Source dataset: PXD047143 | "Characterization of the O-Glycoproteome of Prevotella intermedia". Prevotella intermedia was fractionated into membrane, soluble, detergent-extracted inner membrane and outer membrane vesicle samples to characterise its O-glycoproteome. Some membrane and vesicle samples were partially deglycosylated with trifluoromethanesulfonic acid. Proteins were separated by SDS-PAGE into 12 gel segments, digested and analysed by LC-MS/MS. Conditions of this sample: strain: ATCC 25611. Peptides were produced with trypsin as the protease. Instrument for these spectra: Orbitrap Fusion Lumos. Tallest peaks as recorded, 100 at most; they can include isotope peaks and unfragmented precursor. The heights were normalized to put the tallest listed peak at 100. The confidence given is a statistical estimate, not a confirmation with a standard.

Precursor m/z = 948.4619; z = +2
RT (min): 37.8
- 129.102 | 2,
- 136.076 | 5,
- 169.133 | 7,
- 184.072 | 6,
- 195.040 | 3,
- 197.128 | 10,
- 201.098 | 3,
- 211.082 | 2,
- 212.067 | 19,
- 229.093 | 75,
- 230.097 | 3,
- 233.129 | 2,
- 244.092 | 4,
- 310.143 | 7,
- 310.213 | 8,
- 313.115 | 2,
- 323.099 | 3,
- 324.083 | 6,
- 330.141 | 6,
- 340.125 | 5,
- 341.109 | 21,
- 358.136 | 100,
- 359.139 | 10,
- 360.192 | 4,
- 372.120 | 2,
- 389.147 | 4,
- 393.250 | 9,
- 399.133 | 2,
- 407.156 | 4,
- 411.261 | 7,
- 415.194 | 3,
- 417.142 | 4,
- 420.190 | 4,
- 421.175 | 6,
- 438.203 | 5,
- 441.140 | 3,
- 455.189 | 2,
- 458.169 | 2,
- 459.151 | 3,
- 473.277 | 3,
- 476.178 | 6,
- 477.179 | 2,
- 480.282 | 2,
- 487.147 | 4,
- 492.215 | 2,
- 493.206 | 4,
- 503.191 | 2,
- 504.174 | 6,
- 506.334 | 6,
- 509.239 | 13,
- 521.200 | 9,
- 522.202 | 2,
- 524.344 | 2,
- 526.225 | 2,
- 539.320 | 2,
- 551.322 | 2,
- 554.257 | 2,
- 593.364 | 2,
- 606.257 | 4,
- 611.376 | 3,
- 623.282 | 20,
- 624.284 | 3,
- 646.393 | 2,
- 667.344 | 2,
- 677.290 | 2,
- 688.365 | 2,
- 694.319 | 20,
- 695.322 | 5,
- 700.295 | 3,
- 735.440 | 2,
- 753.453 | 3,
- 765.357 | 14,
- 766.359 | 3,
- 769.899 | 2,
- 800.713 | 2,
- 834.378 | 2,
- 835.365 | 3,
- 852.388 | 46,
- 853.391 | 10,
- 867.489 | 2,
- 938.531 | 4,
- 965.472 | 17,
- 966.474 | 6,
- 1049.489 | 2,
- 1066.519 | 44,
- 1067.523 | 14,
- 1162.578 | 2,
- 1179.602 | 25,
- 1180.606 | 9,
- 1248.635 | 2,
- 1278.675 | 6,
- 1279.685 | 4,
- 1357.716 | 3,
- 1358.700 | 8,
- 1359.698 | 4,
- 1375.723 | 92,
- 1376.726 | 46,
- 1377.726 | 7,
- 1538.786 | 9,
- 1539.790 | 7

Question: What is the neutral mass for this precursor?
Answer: With 1.00728 as the proton mass, (m/z − 1.00728) × 2 = 1894.909 Da.

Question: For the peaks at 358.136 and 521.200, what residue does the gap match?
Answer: The observed gap, 163.064, agrees with the residue mass of tyrosine (Y), 163.063.

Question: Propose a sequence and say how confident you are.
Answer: NNEYPVITISAANAQM(diox)K (prob. 90%)

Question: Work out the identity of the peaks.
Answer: 129.102 y1-H2O, 136.076 Y immonium, 169.133 PV-CO internal, 197.128 PV internal, 201.098 a2, 211.082 b2-H2O, 212.067 b2-NH3, 229.093 b2, 230.097 b2 iso1, 244.092 NE internal, 310.143 y2, 310.213 PVI internal, 330.141 a3, 340.125 b3-H2O, 341.109 b3-NH3, 358.136 b3, 359.139 b3 iso1, 360.192 YPV internal, 389.147 NEY-H2O internal, 407.156 NEY internal, 411.261 PVIT internal, 420.190 y3-H2O, 421.175 y3-NH3, 438.203 y3, 473.277 YPVI internal, 477.179 NAQM(diox) internal, 492.215 y4-NH3, 493.206 a4, 503.191 b4-H2O, 504.174 b4-NH3, 509.239 y4, 521.200 b4, 522.202 b4 iso1, 524.344 PVITI internal, 606.257 y5-NH3, 611.376 PVITIS internal, 623.282 y5, 624.284 y5 iso1, 677.290 y6-NH3, 688.365 y13++, 694.319 y6, 695.322 y6 iso1, 700.295 b6-NH3, 765.357 y7, 766.359 y7 iso1, 769.899 y14++, 834.378 y8-H2O, 835.365 y8-NH3, 852.388 y8, 853.391 y8 iso1, 965.472 y9, 966.474 y9 iso1, 1049.489 y10-NH3, 1066.519 y10, 1067.523 y10 iso1, 1162.578 y11-NH3, 1179.602 y11, 1180.606 y11 iso1, 1278.675 y12, 1279.685 y12 iso1, 1357.716 y13-H2O, 1358.700 y13-NH3, 1359.698 y13-NH3 iso1, 1375.723 y13, 1376.726 y13 iso1, 1377.726 y13 iso2, 1538.786 y14, 1539.790 y14 iso1

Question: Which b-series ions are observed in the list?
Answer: b2, b3 and b4.